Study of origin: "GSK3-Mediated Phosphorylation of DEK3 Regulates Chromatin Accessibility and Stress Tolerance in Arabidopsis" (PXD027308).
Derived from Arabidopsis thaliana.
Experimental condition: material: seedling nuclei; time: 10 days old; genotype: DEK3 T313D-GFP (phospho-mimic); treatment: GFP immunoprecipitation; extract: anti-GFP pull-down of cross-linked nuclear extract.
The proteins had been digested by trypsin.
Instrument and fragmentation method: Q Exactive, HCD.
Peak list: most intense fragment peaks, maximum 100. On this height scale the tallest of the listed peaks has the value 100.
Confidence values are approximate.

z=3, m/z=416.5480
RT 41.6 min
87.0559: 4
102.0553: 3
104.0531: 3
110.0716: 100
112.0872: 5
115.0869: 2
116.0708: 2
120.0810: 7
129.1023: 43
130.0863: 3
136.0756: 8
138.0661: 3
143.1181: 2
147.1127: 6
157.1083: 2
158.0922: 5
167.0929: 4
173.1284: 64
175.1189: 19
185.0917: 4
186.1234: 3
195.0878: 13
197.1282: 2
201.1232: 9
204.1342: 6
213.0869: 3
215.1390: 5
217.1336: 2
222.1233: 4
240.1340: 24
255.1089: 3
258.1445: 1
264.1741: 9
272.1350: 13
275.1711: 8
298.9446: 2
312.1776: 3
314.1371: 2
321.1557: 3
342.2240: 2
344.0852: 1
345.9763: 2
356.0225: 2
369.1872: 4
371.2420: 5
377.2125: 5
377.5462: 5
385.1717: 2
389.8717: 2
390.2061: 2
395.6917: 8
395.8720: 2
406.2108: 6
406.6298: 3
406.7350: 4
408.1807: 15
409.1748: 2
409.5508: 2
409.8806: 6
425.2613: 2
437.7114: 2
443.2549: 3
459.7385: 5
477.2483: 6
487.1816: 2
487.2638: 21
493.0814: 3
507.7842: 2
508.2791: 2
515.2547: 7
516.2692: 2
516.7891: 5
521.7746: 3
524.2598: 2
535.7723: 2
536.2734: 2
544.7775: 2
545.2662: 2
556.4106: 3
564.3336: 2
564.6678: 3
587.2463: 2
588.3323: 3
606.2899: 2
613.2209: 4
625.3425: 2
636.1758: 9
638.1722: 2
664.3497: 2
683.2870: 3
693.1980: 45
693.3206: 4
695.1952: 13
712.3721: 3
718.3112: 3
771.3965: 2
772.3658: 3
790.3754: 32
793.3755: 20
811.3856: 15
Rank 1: SLEKPSEAMAGK
Reliability: 99%
Mods: none; Elemental formula: C52H90N14O19S; Bonds covered: 10 of 11; Residues the ladder does not order: S1-L2
Assigned peaks: y1 147.11, y2 204.13, y3 275.17, y4 406.21, y5 477.25, y6 606.29, y7 693.32, y8 790.38, y8^2 395.69, y9^2 459.74, y10^2 524.26, b2 201.12, y1-H2O 129.10, y1-NH3 130.09, y2-H2O 186.12, y3-NH3 258.14, y8-H2O 772.37, y10-H2O^2 515.25, a2 173.13, internal PSE 314.14, internal PSEA 385.17, internal PSEAMA 587.25, imm(E) 102.06, imm(M) 104.05